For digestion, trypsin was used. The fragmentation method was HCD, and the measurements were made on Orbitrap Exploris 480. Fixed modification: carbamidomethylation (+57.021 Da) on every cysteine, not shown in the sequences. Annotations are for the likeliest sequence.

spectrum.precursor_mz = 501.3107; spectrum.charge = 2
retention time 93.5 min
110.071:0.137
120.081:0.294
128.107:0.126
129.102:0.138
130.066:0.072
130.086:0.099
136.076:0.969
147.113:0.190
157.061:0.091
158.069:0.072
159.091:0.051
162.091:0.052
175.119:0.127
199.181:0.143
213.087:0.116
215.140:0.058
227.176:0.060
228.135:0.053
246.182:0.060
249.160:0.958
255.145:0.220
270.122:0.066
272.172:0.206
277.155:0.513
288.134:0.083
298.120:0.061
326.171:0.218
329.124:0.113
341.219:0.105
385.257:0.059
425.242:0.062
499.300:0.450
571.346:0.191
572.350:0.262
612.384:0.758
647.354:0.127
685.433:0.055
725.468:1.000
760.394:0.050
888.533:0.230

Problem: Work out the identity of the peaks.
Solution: y1 at 175.12, y2 at 272.17, y3 at 385.26, y4 at 499.30, y5 at 612.38, y6 at 725.47, y7 at 888.53, b2 at 277.16, y2-17 at 255.15, a2 at 249.16, internal-II-28 at 199.18, internal-II at 227.18, internal-IN at 228.14, internal-IIN at 341.22, immonium Y at 136.08

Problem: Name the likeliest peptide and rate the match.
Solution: LYIINIPR
Probability correct: 99%

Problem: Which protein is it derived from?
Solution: RRM domain-containing protein (A0A8R2DL55), residues 51 to 58 (not unique: other genes encoding it, 4).